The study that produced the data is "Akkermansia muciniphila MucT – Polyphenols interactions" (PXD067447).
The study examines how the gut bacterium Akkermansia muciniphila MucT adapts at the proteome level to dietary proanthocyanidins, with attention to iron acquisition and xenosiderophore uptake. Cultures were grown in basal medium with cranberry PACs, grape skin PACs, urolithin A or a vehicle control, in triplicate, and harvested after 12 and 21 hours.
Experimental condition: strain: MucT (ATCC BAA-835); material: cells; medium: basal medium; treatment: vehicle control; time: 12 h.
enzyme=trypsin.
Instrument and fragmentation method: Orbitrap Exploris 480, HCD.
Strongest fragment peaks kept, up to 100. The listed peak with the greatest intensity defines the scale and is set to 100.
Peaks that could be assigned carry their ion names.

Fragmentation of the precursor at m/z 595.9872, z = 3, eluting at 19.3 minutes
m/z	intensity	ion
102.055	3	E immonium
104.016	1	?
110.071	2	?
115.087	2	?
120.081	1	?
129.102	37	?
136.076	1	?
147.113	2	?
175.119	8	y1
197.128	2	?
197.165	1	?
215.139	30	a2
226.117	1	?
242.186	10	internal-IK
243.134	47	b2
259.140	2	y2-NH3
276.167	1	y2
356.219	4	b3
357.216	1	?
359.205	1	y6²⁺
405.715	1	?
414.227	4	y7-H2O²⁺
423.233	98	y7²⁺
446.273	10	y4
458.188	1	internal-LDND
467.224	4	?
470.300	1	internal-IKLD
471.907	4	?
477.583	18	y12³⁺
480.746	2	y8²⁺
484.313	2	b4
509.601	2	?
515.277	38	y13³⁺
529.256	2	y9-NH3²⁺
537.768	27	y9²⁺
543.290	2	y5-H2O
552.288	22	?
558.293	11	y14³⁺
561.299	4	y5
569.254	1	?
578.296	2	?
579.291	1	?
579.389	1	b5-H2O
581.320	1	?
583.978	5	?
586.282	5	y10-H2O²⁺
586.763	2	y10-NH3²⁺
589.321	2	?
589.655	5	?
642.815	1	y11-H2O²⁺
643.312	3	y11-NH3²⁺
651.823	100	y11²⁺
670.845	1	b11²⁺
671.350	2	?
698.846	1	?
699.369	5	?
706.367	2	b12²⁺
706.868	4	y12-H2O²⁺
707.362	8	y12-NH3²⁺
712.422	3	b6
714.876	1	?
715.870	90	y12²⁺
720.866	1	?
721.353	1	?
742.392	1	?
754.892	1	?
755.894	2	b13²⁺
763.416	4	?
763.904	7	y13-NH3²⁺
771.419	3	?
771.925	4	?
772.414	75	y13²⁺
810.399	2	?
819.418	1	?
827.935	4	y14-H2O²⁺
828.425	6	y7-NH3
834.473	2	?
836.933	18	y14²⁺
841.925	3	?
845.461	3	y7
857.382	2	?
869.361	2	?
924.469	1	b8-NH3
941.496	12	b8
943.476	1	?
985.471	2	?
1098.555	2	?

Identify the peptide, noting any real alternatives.
LEIKLDNDQRDAVTR
Est. probability: 99%
Competing matches: none close